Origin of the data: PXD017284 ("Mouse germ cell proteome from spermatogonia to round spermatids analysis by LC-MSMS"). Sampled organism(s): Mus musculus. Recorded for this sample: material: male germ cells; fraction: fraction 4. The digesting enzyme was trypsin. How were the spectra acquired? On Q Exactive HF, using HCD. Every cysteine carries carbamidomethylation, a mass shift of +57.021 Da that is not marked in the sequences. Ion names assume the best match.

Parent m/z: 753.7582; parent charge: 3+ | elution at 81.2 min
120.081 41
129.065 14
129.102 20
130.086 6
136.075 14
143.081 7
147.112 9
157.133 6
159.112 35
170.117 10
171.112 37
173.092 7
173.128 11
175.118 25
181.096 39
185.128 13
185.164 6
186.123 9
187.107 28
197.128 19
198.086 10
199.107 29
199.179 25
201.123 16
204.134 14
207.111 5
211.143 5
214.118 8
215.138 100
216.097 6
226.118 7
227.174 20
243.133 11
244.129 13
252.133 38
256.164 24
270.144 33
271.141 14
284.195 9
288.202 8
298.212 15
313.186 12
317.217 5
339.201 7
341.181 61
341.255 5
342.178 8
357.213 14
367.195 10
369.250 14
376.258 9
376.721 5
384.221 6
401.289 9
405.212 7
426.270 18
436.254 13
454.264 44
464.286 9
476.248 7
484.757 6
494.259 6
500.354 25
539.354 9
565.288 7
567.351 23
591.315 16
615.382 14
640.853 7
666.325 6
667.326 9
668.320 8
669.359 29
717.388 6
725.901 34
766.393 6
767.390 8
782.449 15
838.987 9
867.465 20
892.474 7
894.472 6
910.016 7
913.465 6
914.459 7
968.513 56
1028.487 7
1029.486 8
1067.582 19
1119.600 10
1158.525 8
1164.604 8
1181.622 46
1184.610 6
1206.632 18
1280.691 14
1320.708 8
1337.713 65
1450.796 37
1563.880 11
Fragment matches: 175.118 = y1; 288.202 = y2; 401.289 = y3; 500.354 = y4; 615.382 = y5; 376.721 = y6²⁺; 867.465 = y7; 968.513 = y8; 484.757 = y8²⁺; 1067.582 = y9; 1181.622 = y10; 591.315 = y10²⁺; 1280.691 = y11; 640.853 = y11²⁺; 1337.713 = y12; 669.359 = y12²⁺; 1450.796 = y13; 725.901 = y13²⁺; 1563.880 = y14; 782.449 = y14²⁺; 838.987 = y15²⁺; 910.016 = y17²⁺; 243.133 = b2; 476.248 = y8-NH3²⁺; 1164.604 = y10-NH3; 717.388 = y13-NH3²⁺; 494.259 = b5-H2O; 215.138 = a2; 226.118 = internal TAA-H2O; 244.129 = internal TAA; 252.133 = internal PTA-H2O; 256.164 = internal AAL; 270.144 = internal PTA; 271.141 = internal GVN; 284.195 = internal ILG; 298.212 = internal ALI; 313.186 = internal VNV; 341.181 = internal PTAA; 357.213 = internal TAAL; 369.250 = internal AALI; 384.221 = internal LGVN; 454.264 = internal PTAAL; 567.351 = internal PTAALI
Matches:
1. EIPTAALILGVNVTDHDVILR: 99%
Modifications: none
Calculated mass: 2258.2634 Da
Intensity explained: 57%
Bond coverage: 17 of 20
Order not fixed by the main ion series: E1-I2, P3-T4